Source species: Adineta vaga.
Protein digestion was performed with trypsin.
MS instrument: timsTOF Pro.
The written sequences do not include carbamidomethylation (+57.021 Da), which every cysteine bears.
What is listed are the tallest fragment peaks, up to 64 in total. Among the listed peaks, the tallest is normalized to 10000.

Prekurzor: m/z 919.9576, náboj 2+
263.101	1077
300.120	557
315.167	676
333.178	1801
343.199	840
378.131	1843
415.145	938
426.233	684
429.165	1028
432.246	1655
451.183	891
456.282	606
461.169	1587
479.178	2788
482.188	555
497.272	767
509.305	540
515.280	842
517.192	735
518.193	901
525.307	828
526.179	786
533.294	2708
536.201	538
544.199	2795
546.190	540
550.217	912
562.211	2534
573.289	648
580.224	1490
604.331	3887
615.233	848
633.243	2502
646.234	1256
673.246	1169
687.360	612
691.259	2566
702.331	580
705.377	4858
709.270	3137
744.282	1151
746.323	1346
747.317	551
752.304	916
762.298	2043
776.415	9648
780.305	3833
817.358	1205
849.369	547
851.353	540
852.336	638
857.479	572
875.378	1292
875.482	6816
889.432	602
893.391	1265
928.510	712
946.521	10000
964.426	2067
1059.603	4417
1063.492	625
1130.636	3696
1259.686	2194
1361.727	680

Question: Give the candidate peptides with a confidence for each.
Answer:
#1 FDDTTQ[Deamidated]ALAAVTATVEGK (85%)
#2 FDDTTQ[Deamidated]ALAVATATVEGK (15%)
These differ by one swap of neighbours.

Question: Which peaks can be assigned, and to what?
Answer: 333.178 y3, 432.246 y4, 533.294 y5, 604.331 y6, 705.377 y7, 875.482 y9, 946.521 y10, 1059.603 y11, 1130.636 y12, 1259.686 y13, 263.101 b2, 378.131 b3, 479.178 b4, 580.224 b5, 709.270 b6, 780.305 b7, 893.391 b8, 964.426 b9, 315.167 y3-H2O, 515.280 y5-H2O, 687.360 y7-H2O, 857.479 y9-H2O, 928.510 y10-H2O, 461.169 b4-H2O, 562.211 b5-H2O, 691.259 b6-H2O, 762.298 b7-H2O, 875.378 b8-H2O, 451.183 a4, 343.199 internal AAVT

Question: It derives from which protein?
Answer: Nucleolar protein 58 (QVE165_LOCUS27808, A0A814Z232, Adineta steineri), residues 50 to 67 (not unique: other genes encoding it, 5).

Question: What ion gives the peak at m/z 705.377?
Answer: The ion at m/z 705.377 is y7, corresponding to the last 7 residues (TATVEGK), charge 1+.

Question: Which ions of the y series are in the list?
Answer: y3, y4, y5, y6, y7, y9, y10, y11, y12 and y13.

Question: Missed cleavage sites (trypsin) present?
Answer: None were missed.